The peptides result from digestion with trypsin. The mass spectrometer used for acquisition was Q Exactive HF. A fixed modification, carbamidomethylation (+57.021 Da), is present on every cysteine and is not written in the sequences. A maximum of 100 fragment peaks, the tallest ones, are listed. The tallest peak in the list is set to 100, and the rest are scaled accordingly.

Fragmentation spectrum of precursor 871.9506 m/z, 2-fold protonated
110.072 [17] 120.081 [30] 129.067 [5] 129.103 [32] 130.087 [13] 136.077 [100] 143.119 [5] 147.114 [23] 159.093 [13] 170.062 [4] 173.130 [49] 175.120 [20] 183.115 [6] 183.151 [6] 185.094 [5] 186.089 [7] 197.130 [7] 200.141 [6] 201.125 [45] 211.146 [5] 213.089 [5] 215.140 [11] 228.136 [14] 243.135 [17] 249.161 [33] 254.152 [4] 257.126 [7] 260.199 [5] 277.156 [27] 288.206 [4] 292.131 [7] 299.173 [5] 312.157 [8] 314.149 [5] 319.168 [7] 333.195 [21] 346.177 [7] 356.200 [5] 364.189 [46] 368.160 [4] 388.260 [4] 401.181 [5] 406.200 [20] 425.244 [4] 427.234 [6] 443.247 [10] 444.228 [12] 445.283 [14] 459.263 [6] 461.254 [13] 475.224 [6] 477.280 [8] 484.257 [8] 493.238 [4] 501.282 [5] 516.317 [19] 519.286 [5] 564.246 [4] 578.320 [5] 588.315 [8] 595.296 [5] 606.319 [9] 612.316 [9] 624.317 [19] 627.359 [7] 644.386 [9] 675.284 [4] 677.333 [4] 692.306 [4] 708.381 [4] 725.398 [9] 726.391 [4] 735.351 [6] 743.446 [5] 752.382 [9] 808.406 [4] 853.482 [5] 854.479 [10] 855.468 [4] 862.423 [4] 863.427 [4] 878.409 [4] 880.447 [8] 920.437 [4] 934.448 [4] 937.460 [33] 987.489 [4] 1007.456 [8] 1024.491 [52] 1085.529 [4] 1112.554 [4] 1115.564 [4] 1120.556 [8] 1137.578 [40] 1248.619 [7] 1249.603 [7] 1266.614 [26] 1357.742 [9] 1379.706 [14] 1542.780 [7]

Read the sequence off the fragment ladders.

With m/z 871.9506 and charge 2+, the precursor has a neutral mass of 1741.887 Da.

y series (read from the C-terminus; start 19.018, water plus a proton):
y1 147.114: +128.096 = K
y2 333.195: +186.081 = W
y3 461.254: +128.059 = Q
y4 624.317: +163.063 = Y
y5 752.382: +128.065 = Q
y6 880.447: +128.065 = Q
y7 937.460: +57.013 = G
y8 1024.491: +87.031 = S
y9 1137.578: +113.087 = L/I
y10 1266.614: +129.036 = E
y11 1379.706: +113.092 = L/I
y12 1542.780: +163.074 = Y
Remainder from the last y ion to MH+: 200.11 = perhaps L/I + S, or T + V (order unknown)

b ladder (N-terminus first), start = proton (1.007):
b2 201.125: +200.118 = perhaps L/I + S, or T + V (order unknown)
b3 364.189: +163.064 = Y
b4 477.280: +113.091 = L/I
b5 606.319: +129.039 = E

That gives <gap 200.118>YLELSGQQYQWK; these steps do not settle the rest. I and L are not distinguished.

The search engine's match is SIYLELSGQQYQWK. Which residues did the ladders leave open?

200.118 = SI (calculated 200.116)
Peptide mass: 1741.868 Da (calculated).

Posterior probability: 0.90
Marked peaks: 147.11 (y1+), 333.20 (y2+), 461.25 (y3+), 624.32 (y4+), 752.38 (y5+), 880.45 (y6+), 937.46 (y7+), 1024.49 (y8+), 1137.58 (y9+), 1266.61 (y10+), 1379.71 (y11+), 1542.78 (y12+), 201.13 (b2+), 364.19 (b3+), 477.28 (b4+), 606.32 (b5+), 129.10 (y1-H2O+), 130.09 (y1-NH3+), 443.25 (y3-H2O+), 444.23 (y3-NH3+), 735.35 (y5-NH3+), 920.44 (y7-NH3+), 1007.46 (y8-NH3+), 1120.56 (y9-NH3+), 1248.62 (y10-H2O+), 1249.60 (y10-NH3+), 183.12 (b2-H2O+), 346.18 (b3-H2O+), 459.26 (b4-H2O+), 588.32 (b5-H2O+), 173.13 (a2+), 578.32 (a5+), 863.43 (p-NH3++), 186.09 (int(GQ)), 215.14 (int(LE-CO)), 243.14 (int(LE)), 249.16 (int(IY-CO)), 257.13 (int(QQ)), 277.16 (int(IY)), 292.13 (int(QY)), 314.15 (int(GQQ)), 401.18 (int(SGQQ)), 406.20 (int(YLE)), 519.29 (int(IYLE)), 136.08 (imm Y), 159.09 (imm W)